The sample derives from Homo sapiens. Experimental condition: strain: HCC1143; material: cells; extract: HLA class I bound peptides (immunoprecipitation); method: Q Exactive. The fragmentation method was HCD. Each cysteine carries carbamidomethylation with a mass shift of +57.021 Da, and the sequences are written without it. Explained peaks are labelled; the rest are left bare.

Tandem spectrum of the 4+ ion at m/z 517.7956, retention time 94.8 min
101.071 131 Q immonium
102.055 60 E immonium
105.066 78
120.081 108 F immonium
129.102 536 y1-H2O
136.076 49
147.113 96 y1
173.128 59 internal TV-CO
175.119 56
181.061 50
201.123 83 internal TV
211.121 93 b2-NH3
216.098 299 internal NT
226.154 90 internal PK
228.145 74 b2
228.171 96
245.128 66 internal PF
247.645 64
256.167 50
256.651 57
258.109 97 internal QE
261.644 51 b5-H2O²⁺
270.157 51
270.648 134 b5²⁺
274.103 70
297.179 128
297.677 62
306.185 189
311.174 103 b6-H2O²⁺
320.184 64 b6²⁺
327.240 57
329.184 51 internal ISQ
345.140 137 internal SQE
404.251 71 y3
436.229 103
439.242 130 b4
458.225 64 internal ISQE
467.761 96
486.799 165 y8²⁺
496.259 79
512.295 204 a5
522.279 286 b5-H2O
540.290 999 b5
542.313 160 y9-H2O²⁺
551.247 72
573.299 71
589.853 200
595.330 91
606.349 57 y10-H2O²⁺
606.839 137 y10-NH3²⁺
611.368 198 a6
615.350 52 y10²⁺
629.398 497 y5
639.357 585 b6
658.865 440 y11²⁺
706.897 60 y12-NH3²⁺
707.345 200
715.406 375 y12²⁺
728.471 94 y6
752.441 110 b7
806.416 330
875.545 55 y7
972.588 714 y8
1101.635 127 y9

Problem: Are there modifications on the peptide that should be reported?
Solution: The answer is no.

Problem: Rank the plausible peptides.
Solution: ARPNTVISQEPFVPKKEK
Chance of being right: 0.99

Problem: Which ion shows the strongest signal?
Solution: m/z 540.290 = b5; the first 5 residues (ARPNT), charge 1+.

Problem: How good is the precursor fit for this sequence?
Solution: Calculated m/z 517.7942 implies an error of +2.7 ppm.

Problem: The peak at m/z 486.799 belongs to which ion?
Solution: m/z 486.799 is assigned as y8²⁺, that is, the last 8 residues (PFVPKKEK), charge 2+.

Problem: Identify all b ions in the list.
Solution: b2, b4, b5, b6 and b7.